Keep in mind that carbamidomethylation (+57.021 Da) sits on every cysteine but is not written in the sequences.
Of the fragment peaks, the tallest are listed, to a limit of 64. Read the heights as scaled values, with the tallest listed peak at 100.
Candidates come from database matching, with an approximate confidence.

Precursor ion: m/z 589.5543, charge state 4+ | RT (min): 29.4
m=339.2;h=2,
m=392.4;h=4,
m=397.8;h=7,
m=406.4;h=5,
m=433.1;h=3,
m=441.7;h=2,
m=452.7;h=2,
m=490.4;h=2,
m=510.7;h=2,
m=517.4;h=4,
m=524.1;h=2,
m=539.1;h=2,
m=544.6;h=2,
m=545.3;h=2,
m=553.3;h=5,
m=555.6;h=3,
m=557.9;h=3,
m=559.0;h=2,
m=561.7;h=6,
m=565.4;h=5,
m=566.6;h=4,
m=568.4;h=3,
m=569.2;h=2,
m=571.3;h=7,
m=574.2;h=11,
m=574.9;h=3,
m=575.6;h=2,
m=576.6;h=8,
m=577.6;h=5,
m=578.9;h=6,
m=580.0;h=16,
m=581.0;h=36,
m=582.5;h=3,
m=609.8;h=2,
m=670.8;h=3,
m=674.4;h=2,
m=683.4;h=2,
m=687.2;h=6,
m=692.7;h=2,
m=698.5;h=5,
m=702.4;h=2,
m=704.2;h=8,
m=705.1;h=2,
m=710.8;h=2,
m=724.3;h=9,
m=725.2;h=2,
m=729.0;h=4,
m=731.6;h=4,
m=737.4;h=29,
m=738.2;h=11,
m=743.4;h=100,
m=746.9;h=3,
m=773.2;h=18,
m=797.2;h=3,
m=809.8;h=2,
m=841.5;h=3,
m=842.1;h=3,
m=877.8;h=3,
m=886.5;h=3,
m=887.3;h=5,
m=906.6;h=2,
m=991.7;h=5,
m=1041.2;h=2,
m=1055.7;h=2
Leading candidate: KGGSSQEHATVDRDTTTPIQVK
How sure: high
Modifications: none
Monoisotopic mass: 2354.1826 Da
Mass error: +2.3 ppm
Backbone bonds with an ion: 6 of 21
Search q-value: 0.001
From protein: Glutamine sensor PIB2 (PIB2, P53191)
Order taken from the database: G3-E7, A9-D12, R13-T17, P18-K22
What each peak is:
580.0,y10++
773.2,y14++
841.5,y15++
724.3,y20+++
743.4,y21+++
674.4,b7
886.5,b17++
737.4,y13++ or b21+++

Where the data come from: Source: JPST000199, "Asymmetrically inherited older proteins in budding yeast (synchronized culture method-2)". The sample is from Saccharomyces cerevisiae. Recorded for this sample: run type: fraction series; material: daughter cells; time: one synchronized cell cycle from virgin G1 cells; fraction: 15. Peptides were generated by digestion with trypsin. Measurements were performed with LTQ Orbitrap as the instrument. Fragment m/z values are accurate only to about 0.5.